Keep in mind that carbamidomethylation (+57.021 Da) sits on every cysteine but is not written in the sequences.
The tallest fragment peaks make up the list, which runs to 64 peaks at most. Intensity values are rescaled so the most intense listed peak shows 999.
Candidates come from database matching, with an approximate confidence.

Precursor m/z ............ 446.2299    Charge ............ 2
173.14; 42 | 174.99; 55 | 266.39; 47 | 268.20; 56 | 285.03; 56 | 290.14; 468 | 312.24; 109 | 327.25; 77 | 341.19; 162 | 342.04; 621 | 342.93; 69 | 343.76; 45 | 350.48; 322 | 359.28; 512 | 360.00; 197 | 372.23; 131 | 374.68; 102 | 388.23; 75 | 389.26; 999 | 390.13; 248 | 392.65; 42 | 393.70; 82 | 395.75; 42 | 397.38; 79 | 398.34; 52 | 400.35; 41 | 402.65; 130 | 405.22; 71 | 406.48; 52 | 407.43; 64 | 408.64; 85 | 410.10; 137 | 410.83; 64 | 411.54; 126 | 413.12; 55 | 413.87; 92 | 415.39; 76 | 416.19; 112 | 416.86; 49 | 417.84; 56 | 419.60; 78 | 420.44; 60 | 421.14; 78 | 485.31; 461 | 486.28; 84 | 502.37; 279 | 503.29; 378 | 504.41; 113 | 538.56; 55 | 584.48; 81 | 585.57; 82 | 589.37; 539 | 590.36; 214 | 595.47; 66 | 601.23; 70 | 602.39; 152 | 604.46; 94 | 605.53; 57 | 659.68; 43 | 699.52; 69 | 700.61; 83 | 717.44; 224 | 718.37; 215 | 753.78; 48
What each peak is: y3 +TLR 389.26 | y4 +L 502.37 | y5 +S 589.37 | y6(2+) +E 360.00 | b3 +(+42.01)-MES 390.13 | b4 +L 503.29 | b6 +TL 717.44 | b2-H2O 285.03 | y3-NH3 or b3-H2O 372.23 | b4-H2O or y4-NH3 485.31 | b4 M+1 504.41 | y5 M+1 590.36
Shortlist:
#1 (+42.01)-MESLTLR (prob. 99%)
Modified residues: acetylation on the N-terminus; Formula: C37H66N10O13S; Calculated mass: 890.4532 Da; Precursor mass error: -8.9 ppm; Backbone bonds with an ion: 5 of 6; Observed mass: 890.445 Da; Order not shown by the fragments: T5-L6

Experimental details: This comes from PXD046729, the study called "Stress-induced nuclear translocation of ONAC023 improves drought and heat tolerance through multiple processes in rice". The specimen is from Oryza sativa. Recorded for this sample: strain: Zhonghua 11 (japonica); material: seedlings; extract: anti-FLAG immunoprecipitation, in-gel trypsin digest. The spectra were recorded on LTQ Orbitrap Velos. Fragment masses are of low resolution, good to about 0.5 m/z.